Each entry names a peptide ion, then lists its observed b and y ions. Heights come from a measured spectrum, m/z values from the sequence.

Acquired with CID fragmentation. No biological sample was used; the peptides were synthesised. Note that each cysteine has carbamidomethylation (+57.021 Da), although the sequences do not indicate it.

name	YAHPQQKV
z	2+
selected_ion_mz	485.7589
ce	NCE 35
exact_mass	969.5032
n	Peak m/z	rel_int	ion
1	235.108	7	b2
2	246.181	6	y2
3	251.653	4	y4^2+
4	300.179	4	y5^2+
5	363.172	25	b6^2+
6	368.709	100	y6^2+
7	372.167	65	b3
8	374.240	6	y3
9	404.227	6	y7^2+
10	427.219	89	b7^2+
11	469.219	17	b4
12	597.278	8	b5
13	599.351	47	y5
14	725.337	25	b6
15	736.410	10	y6
16	807.447	3	y7
17	853.432	8	b7

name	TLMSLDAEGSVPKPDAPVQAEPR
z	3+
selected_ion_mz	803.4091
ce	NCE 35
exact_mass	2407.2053
n	Peak m/z	rel_int	ion
1	272.172	1	y2
2	346.180	1	b3
3	398.719	2	y7^2+
4	433.212	2	b4
5	434.238	3	y8^2+
6	472.251	2	y4
7	540.278	5	y10^2+
8	546.296	3	b5
9	600.310	3	y5
10	604.325	3	y11^2+
11	652.852	29	y12^2+
12	661.323	4	b6
13	699.378	1	y6
14	702.386	18	y13^2+
15	732.360	32	b7
16	745.902	10	y14^2+
17	771.379	4	b15^2+
18	774.412	24	y15^2+
19	796.431	3	y7
20	838.934	16	y16^2+
21	861.402	5	b8
22	867.468	3	y8
23	874.452	16	y17^2+
24	904.959	2	b18^2+
25	918.424	4	b9
26	931.966	49	y18^2+
27	968.988	3	b19^2+
28	982.495	1	y9
29	988.508	22	y19^2+
30	1004.506	2	b20^2+
31	1005.456	4	b10
32	1032.024	51	y20^2+
33	1069.028	5	b21^2+
34	1079.548	14	y10
35	1097.544	100	y21^2+
36	1104.524	7	b11
37	1304.696	2	y12
38	1329.672	1	b13

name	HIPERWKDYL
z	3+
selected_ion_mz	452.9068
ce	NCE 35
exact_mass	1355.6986
n	Peak m/z	rel_int	ion
1	132.102	2	y1
2	251.150	45	b2
3	295.165	11	y2
4	317.177	3	b5^2+
5	410.192	2	y3
6	440.737	13	y6^2+
7	474.264	9	b7^2+
8	477.246	2	b4
9	531.778	14	b8^2+
10	553.785	100	y8^2+
11	610.327	19	y9^2+
12	613.309	13	b9^2+
13	724.366	1	y5

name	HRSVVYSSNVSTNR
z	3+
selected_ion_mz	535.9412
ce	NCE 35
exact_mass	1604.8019
n	Peak m/z	rel_int	ion
1	175.119	3	y1
2	240.638	4	b4^2+
3	288.659	2	y5^2+
4	289.162	3	y2
5	290.172	10	b5^2+
6	294.167	2	b2
7	345.680	1	y6^2+
8	371.703	16	b6^2+
9	381.199	2	b3
10	389.196	3	y7^2+
11	390.210	17	y3
12	415.219	19	b7^2+
13	432.712	3	y8^2+
14	458.735	19	b8^2+
15	477.242	90	y4
16	480.268	6	b4
17	514.244	11	y9^2+
18	515.757	68	b9^2+
19	563.778	5	y10^2+
20	565.291	100	b10^2+
21	576.310	26	y5
22	579.336	17	b5
23	608.807	13	b11^2+
24	613.312	2	y11^2+
25	656.828	3	y12^2+
26	659.331	4	b12^2+
27	690.353	22	y6
28	716.352	6	b13^2+
29	734.879	18	y13^2+
30	742.399	13	b6
31	777.385	9	y7
32	829.432	7	b7
33	864.417	7	y8
34	916.464	3	b8
35	1027.480	2	y9
36	1030.506	2	b9

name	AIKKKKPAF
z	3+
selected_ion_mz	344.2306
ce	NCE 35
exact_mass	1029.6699
n	Peak m/z	rel_int	ion
1	157.115	22	b3^2+
2	166.086	23	y1
3	185.128	5	b2
4	221.163	2	b4^2+
5	285.210	3	b5^2+
6	295.687	11	y5^2+
7	313.223	2	b3
8	334.176	19	y3
9	359.734	5	y6^2+
10	397.784	2	b7^2+
11	423.782	100	y7^2+
12	433.303	73	b8^2+
13	441.318	3	b4
14	462.271	6	y4
15	480.324	44	y8^2+
16	590.366	3	y5
17	718.461	3	y6

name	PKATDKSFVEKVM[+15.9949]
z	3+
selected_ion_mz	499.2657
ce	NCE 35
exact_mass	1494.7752
n	Peak m/z	rel_int	ion
1	166.053	10	y1
2	226.155	19	b2
3	265.122	5	y2
4	297.192	5	b3
5	311.167	5	y5^2+
6	321.184	10	b6^2+
7	364.701	10	b7^2+
8	384.702	5	y6^2+
9	393.217	10	y3
10	398.240	10	b4
11	428.218	5	y7^2+
12	438.235	24	b8^2+
13	487.769	14	b9^2+
14	492.265	10	y8^2+
15	513.267	10	b5
16	522.259	29	y4
17	549.779	5	y9^2+
18	600.302	24	y10^2+
19	616.338	5	b11^2+
20	621.328	38	y5
21	635.821	100	y11^2+
22	641.362	29	b6
23	665.872	19	b12^2+
24	699.869	43	y12^2+
25	768.396	19	y6
26	855.428	14	y7

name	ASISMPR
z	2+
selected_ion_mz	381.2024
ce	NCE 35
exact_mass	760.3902
n	Peak m/z	rel_int	ion
1	159.076	15	b2
2	272.160	26	b3
3	302.168	61	y5^2+
4	345.684	7	y6^2+
5	359.193	16	b4
6	403.212	24	y3
7	490.233	100	b5
8	603.328	44	y5
9	690.360	2	y6

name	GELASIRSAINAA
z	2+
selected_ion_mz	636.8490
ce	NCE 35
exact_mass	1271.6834
n	Peak m/z	rel_int	ion
1	275.135	11	y3
2	300.155	2	b3
3	371.193	6	b4
4	388.219	8	y4
5	443.243	3	b9^2+
6	458.225	4	b5
7	459.256	3	y5
8	487.275	2	y10^2+
9	499.785	20	b10^2+
10	543.817	5	y11^2+
11	546.288	7	y6
12	556.807	65	b11^2+
13	571.309	8	b6
14	592.325	100	b12^2+
15	608.338	5	y12^2+
16	702.389	12	y7
17	727.410	13	b7
18	814.442	5	b8
19	815.473	10	y8
20	885.479	36	b9
21	902.505	12	y9
22	998.563	57	b10
23	1112.606	6	b11

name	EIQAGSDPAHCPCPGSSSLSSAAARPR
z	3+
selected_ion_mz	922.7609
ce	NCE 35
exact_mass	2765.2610
n	Peak m/z	rel_int	ion
1	371.193	2	b3
2	408.228	2	y8^2+
3	428.273	1	y3
4	442.230	2	b4
5	464.770	1	y9^2+
6	499.310	2	y4
7	508.286	1	y10^2+
8	551.802	2	y11^2+
9	570.347	2	y5
10	586.283	2	b6
11	623.829	2	y13^2+
12	632.275	1	b12^2+
13	672.355	12	y14^2+
14	701.310	3	b7
15	712.290	1	b13^2+
16	752.370	3	y15^2+
17	789.327	2	b15^2+
18	798.363	3	b8
19	800.897	38	y16^2+
20	815.448	3	y8
21	832.843	1	b16^2+
22	869.400	4	b9
23	880.912	32	y17^2+
24	949.441	13	y18^2+
25	984.960	2	y19^2+
26	1006.459	5	b10
27	1033.486	100	y20^2+
28	1091.000	9	y21^2+
29	1102.596	1	y11
30	1134.516	8	y22^2+
31	1163.027	20	y23^2+
32	1166.490	5	b11
33	1189.628	2	y12
34	1198.545	21	y24^2+
35	1246.650	3	y13
36	1262.574	6	y25^2+
37	1263.542	4	b12
38	1296.582	2	b26^2+